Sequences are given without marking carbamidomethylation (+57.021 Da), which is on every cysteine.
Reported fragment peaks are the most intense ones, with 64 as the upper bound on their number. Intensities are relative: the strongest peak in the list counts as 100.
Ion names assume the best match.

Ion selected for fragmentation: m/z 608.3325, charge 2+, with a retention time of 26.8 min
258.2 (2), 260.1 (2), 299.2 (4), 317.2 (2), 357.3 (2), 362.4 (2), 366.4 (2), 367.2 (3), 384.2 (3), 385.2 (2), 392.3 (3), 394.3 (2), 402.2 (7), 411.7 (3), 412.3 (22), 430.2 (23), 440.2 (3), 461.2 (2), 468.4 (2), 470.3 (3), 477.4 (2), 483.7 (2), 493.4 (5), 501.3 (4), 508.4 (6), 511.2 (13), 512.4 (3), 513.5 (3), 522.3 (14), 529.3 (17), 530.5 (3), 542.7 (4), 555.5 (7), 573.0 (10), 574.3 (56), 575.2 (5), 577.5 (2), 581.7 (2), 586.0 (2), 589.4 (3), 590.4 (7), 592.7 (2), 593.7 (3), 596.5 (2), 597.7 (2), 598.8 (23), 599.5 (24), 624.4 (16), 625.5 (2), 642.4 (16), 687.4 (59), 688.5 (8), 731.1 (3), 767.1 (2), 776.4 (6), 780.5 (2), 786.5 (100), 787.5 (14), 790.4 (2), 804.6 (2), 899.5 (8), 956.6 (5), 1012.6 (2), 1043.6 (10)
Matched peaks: none
Plausible peptides: unidentified
Observed mass: 1214.650 Da

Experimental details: Material from Bacillus subtilis subsp. subtilis str. 168 was analysed. It compares small protein enrichment on small-pore solid phase material, alternative proteases to trypsin (Lys-C, Arg-C, chymotrypsin) and a proteogenomic search database, and applies the protocol to cells grown under 14 conditions. Conditions of this sample: strain: 168 trp+; material: cells (intracellular proteins); extract: Lys-C digest; method: LTQ Orbitrap Elite, CID. Digest: trypsin. Fragmented by CID. Fragment masses are of low resolution, good to about 0.5 m/z.